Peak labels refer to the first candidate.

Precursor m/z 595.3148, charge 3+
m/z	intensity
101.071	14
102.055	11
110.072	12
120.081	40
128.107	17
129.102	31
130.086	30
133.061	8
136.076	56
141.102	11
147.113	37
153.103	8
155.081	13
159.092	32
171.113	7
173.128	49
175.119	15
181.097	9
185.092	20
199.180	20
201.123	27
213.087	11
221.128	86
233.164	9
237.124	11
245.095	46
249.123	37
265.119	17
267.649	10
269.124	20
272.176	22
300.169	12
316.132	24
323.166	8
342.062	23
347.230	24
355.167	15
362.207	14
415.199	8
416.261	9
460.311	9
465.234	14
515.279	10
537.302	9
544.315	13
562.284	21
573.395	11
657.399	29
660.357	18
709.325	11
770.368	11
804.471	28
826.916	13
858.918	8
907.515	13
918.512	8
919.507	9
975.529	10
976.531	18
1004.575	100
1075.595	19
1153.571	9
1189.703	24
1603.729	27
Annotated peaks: {"y9": 1004.575, "immonium Y": 136.076, "a2": 173.128, "y1": 147.113, "y1-H2O": 129.102, "y1-NH3": 130.086, "b2": 201.123, "y3": 347.230, "internal PM[Oxidation]A": 316.132, "b5": 562.284, "internal PGN": 269.124, "y10": 1075.595, "y12²⁺": 660.357, "b4": 465.234, "y8": 907.515, "b6": 709.325, "y5": 573.395, "y4": 460.311}
Possible peptides:
1. VTYTPM[Oxidation]APGNYLISIK (confidence 99%)
Molecular formula: C82H130N18O24S
Precursor error: -0.0 ppm
Explained intensity: 39%
Bonds covered: 10 of 15
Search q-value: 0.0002
Source protein: Filamin-A isoform X1 (flna, A0A8M3AYA1)
Precursor neutral mass: 1782.923 Da
Stretches of unproven order: V1-T2, Y3-T4, G9-Y11, S14-I15

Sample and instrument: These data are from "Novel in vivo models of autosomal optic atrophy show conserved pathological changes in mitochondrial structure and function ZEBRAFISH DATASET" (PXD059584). Organism: Danio rerio. Sample details: material: larval heads. Protease used: trypsin. Measured on Q Exactive. The peak lists were processed by MaxQuant, which moves fragments of known charge to their 1+ m/z.